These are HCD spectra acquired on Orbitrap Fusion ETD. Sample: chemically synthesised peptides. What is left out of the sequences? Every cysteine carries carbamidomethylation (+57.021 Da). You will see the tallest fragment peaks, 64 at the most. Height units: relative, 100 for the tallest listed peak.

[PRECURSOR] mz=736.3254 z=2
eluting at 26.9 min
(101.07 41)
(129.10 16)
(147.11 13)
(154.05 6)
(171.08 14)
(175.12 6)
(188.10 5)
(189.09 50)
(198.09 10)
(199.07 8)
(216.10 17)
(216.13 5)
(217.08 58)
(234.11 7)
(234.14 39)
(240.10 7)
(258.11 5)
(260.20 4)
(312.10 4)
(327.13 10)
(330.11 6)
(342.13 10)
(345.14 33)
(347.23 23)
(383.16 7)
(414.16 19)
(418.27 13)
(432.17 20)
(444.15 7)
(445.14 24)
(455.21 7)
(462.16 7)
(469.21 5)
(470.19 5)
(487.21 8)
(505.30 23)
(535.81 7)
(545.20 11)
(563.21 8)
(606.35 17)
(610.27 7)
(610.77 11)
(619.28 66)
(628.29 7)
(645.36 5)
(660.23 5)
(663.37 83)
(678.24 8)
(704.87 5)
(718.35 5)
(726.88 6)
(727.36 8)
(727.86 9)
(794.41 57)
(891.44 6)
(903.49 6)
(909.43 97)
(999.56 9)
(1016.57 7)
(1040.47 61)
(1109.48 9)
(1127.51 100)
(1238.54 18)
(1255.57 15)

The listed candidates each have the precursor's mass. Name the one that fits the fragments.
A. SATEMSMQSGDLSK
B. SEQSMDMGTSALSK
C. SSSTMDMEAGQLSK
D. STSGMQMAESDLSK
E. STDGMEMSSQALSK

Chosen: B (SEQSMDMGTSALSK). Matched b and y fragment ions: 4 for A, 18 for B, 5 for C, 5 for D and 6 for E.

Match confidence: secure
Labelled peaks: 101.07 -> imm. Q | 129.10 -> y1-18 | 147.11 -> y1 | 188.10 -> int(QS-28) | 189.09 -> a2 | 198.09 -> int(QS-18) | 199.07 -> b2-18 | 216.10 -> int(QS) | 216.13 -> y2-18 | 217.08 -> b2 | 234.14 -> y2 | 240.10 -> int(EQ-18) | 258.11 -> int(EQ) | 327.13 -> b3-18 | 345.14 -> b3 | 347.23 -> y3 | 414.16 -> b4-18 | 418.27 -> y4 | 432.17 -> b4 | 462.16 -> int(QSMD) | 505.30 -> y5 | 545.20 -> b5-18 | 563.21 -> b5 | 606.35 -> y6 | 619.28 -> y12-18^2+ | 628.29 -> y12^2+ | 645.36 -> y7-18 | 660.23 -> b6-18 | 663.37 -> y7 | 678.24 -> b6 | 794.41 -> y8 | 909.43 -> y9 | 1040.47 -> y10 | 1127.51 -> y11 | 1255.57 -> y12